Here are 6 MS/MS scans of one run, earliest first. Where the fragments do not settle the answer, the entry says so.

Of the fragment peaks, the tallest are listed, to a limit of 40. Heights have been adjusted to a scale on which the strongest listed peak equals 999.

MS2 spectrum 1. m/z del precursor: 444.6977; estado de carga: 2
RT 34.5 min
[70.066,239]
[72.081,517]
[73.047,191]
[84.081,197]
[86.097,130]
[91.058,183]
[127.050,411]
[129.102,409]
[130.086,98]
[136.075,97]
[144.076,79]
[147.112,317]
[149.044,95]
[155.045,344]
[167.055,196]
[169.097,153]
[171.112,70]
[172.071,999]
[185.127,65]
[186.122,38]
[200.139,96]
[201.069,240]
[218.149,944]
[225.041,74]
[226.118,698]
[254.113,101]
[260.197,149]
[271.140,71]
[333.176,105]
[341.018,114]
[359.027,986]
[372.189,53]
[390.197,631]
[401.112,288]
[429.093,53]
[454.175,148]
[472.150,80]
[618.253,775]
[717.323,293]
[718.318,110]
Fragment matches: -
Best candidate: unassigned
Measured neutral mass: 887.381 Da

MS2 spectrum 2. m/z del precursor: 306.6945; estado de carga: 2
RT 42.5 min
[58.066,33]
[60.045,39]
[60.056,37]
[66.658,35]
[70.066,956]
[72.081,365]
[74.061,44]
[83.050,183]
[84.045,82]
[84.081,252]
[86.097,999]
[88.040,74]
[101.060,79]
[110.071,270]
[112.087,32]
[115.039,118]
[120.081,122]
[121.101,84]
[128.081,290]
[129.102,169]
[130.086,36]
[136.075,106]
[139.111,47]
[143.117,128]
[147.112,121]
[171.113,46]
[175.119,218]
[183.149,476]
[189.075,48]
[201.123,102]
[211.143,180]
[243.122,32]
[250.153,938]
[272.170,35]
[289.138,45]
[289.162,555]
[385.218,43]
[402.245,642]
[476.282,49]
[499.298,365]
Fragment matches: -
Best candidate: unidentified
Measured neutral mass: 611.374 Da

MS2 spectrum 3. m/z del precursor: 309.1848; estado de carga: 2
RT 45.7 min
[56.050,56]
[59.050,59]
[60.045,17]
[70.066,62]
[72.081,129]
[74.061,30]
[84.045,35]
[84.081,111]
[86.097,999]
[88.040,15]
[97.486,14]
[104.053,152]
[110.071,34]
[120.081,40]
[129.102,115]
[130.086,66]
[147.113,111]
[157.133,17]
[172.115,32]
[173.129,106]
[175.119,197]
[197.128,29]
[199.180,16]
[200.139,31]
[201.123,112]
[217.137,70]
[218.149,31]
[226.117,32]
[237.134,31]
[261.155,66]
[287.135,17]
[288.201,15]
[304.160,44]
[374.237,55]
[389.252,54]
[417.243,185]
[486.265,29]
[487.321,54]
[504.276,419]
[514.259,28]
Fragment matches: -
Best candidate: unidentified
Measured neutral mass: 616.355 Da

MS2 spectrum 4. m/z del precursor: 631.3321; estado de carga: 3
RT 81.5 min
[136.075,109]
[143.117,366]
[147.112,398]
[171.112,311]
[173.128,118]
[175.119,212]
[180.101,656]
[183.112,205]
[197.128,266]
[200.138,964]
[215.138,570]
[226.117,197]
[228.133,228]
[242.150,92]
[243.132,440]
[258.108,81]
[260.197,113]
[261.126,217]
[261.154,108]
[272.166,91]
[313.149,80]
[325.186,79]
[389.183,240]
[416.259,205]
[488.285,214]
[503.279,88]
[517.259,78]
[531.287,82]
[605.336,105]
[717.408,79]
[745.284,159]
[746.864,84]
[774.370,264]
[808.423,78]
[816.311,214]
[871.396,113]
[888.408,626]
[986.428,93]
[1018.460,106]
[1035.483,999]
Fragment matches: y1 at 147.11; b2-CH4SO at 197.13; y2 at 260.20; b2 at 261.13; b3-CH4SO at 325.19; b3 at 389.18; y4 at 503.28; y9^2+ at 531.29
Best candidate: IM[Oxidation]QLQNSESTLKNEIK
Match confidence: medium
Measured neutral mass: 1890.974 Da

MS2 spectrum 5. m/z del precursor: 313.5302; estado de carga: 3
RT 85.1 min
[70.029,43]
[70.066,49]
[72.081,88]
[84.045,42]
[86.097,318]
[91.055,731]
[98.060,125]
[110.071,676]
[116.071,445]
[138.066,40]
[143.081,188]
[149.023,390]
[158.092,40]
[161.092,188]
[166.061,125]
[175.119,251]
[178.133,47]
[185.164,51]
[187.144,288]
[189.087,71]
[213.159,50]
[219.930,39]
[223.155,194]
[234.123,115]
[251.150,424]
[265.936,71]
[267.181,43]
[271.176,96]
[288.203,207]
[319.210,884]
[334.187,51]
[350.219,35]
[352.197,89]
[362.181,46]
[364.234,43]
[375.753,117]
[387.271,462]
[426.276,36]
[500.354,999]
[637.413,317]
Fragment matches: -
Best candidate: unidentified
Measured neutral mass: 937.569 Da

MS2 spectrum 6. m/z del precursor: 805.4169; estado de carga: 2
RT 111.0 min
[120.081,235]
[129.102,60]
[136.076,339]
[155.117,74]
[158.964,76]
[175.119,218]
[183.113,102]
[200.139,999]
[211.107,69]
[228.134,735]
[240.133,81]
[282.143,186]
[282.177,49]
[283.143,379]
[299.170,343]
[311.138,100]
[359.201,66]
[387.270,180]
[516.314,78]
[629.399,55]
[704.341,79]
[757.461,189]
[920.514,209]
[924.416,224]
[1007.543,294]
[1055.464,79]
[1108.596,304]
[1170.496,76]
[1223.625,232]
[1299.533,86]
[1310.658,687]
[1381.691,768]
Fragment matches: -
Best candidate: unidentified
Measured neutral mass: 1608.819 Da

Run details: This one is from Saccharomyces cerevisiae. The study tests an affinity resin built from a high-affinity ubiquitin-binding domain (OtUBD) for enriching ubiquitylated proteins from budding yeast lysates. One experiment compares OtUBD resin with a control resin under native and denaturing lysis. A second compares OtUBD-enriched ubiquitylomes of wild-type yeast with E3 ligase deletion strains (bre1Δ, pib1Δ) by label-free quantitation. Conditions of this sample: material: whole cell lysate, affinity pulldown eluate; medium: YPD; time: mid-exponential phase. Digestion enzyme: trypsin. Measurements were performed with Q Exactive as the instrument.